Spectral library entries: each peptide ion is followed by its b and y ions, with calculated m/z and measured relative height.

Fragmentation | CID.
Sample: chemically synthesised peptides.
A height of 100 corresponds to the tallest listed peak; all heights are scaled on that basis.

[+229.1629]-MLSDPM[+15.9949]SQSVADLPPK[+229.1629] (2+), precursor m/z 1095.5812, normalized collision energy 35
361.21   4 = b1
376.28   27 = y1
473.33   15 = y2
474.29   8 = b2
561.33   6 = b3
570.38   83 = y3
676.35   100 = b4
683.47   67 = y4
757.91   3 = y12(2+)
798.49   6 = y5
869.53   11 = y6
920.44   3 = b6
968.60   5 = y7
1007.47   2 = b7
1055.63   9 = y8
1135.53   5 = b8
1183.69   2 = y9
1222.56   3 = b9
1270.72   3 = y10
1321.63   6 = b10
1392.67   6 = b11
1507.70   40 = b12
1514.81   37 = y12
1620.78   45 = b13
1629.84   1 = y13
1716.87   2 = y14
1717.83   3 = b14
1829.95   1 = y15

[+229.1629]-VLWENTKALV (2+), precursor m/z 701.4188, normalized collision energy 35
231.17   3 = y2
302.21   3 = y3
329.24   55 = b1
442.32   73 = b2
480.76   10 = y8(2+)
537.30   5 = y9(2+)
586.34   1 = b8(2+)
628.40   2 = b3
642.88   35 = b9(2+)
960.51   100 = y8
1073.60   14 = y9

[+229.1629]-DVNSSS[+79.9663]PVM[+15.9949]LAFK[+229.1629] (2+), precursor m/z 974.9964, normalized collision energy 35
345.20   14 = b1
376.28   40 = y1
444.27   13 = b2
523.34   31 = y2
525.81   3 = y7(2+)
558.31   18 = b3
594.38   24 = y3
609.31   2 = y8(2+)
645.34   14 = b4
696.35   5 = y10(2+)
707.47   18 = y4
732.37   15 = b5
753.37   6 = y11(2+)
802.90   39 = y12(2+)
854.50   16 = y5
899.37   13 = b6
953.57   7 = y6
1050.62   100 = y7
1095.49   10 = b8
1217.62   7 = y8
1242.53   4 = b9
1304.65   3 = y9
1355.61   7 = b10
1391.68   4 = y10
1426.65   12 = b11
1505.73   6 = y11
1573.72   12 = b12
1604.80   8 = y12

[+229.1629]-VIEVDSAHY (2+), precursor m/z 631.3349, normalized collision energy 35
319.14   26 = y2
329.24   4 = b1
390.18   3 = y3
442.32   5 = b2
477.21   20 = y4
540.80   100 = b8(2+)
571.37   11 = b3
592.24   3 = y5
670.43   5 = b4
691.30   5 = y6
785.46   47 = b5
820.35   3 = y7
872.49   12 = b6
933.43   5 = y8
943.53   88 = b7
1080.59   1 = b8

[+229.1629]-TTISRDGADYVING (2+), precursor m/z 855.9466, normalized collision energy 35
303.17   2 = y3
331.22   3 = b1
432.27   2 = b2
516.29   2 = b8(2+)
545.35   4 = b3
565.30   8 = y5
573.80   100 = b9(2+)
583.78   1 = y11(2+)
632.38   4 = b4
655.33   32 = b10(2+)
680.33   1 = y6
690.84   15 = y13(2+)
704.87   51 = b11(2+)
761.41   52 = b12(2+)
788.48   2 = b5
808.38   2 = y8
818.43   88 = b13(2+)
903.51   17 = b6
1031.57   1 = b8
1079.51   1 = y10
1146.60   13 = b9
1166.54   3 = y11
1279.63   2 = y12
1309.66   5 = b10
1380.68   5 = y13
1408.73   9 = b11
1521.81   4 = b12

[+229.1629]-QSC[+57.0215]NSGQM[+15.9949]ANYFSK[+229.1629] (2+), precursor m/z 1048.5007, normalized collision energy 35
463.31   67 = y2
610.38   67 = y3
719.33   33 = b4
773.44   67 = y4
806.37   33 = b5
887.48   67 = y5
958.52   100 = y6
991.45   67 = b7

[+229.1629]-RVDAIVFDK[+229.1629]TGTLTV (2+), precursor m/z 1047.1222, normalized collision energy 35
386.27   8 = b1
485.34   4 = b2
515.82   9 = b7(2+)
532.31   4 = y8(2+)
573.33   4 = b8(2+)
600.37   53 = b3
655.38   4 = y10(2+)
671.40   9 = b4
747.44   21 = y12(2+)
751.96   8 = b9(2+)
784.49   8 = b5
804.96   6 = y13(2+)
830.99   17 = b11(2+)
881.52   15 = b12(2+)
883.56   11 = b6
938.06   36 = b13(2+)
948.59   96 = y7
988.58   26 = b14(2+)
1030.62   9 = b7
1063.62   6 = y8
1145.65   100 = b8
1210.69   8 = y9
1309.76   9 = y10
1422.84   2 = y11
1493.88   40 = y12
1608.90   4 = y13

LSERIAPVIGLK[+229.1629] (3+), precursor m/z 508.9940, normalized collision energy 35
245.18   3 = y2(2+)
273.69   3 = y3(2+)
330.17   16 = b3
335.70   1 = b6(2+)
376.28   62 = y1
379.77   3 = y5(2+)
384.22   2 = b7(2+)
428.30   9 = y6(2+)
433.76   13 = b8(2+)
463.82   3 = y7(2+)
486.27   8 = b4
489.36   31 = y2
490.30   100 = b9(2+)
518.81   33 = b10(2+)
520.36   1 = y8(2+)
546.38   60 = y3
575.35   66 = b11(2+)
598.41   3 = y9(2+)
599.35   2 = b5
659.47   5 = y4
662.93   1 = y10(2+)
670.39   6 = b6
866.51   19 = b8
979.59   3 = b9
1036.61   6 = b10

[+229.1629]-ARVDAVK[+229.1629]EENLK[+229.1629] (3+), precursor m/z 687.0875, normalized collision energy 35
229.16   1 = b2(2+)
301.21   5 = b1
302.21   1 = y3(2+)
336.21   16 = b4(2+)
371.72   1 = b5(2+)
376.28   26 = y1
431.25   2 = y5(2+)
457.31   7 = b2
489.36   15 = y2
556.38   5 = b3
599.89   18 = b7(2+)
603.40   25 = y3
609.88   23 = y6(2+)
659.41   20 = y7(2+)
664.41   58 = b8(2+)
671.40   100 = b4
694.93   81 = y8(2+)
728.93   37 = b9(2+)
732.45   18 = y4
742.44   5 = b5
752.44   10 = y9(2+)
785.95   34 = b10(2+)
801.98   20 = y10(2+)
841.51   9 = b6
842.49   18 = b11(2+)
861.49   11 = y5
880.03   4 = y11(2+)
1198.77   2 = b7
1218.75   5 = y6
1327.81   2 = b8
1388.85   4 = y8

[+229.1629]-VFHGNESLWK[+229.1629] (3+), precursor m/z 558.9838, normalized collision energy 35
188.64   1 = y1(2+)
281.68   2 = y2(2+)
307.19   8 = b3(2+)
329.24   2 = b1
335.70   8 = b4(2+)
338.22   2 = y3(2+)
376.28   100 = y1
392.72   56 = b5(2+)
457.24   97 = b6(2+)
476.31   8 = b2
500.76   87 = b7(2+)
531.79   3 = y7(2+)
562.36   9 = y2
600.32   2 = y8(2+)
613.37   26 = b3
650.34   45 = b9(2+)
670.39   8 = b4
675.44   46 = y3
762.47   42 = y4
784.43   3 = b5
891.51   7 = y5
913.47   2 = b6
1000.50   1 = b7
1005.56   2 = y6
1062.58   2 = y7
1113.59   3 = b8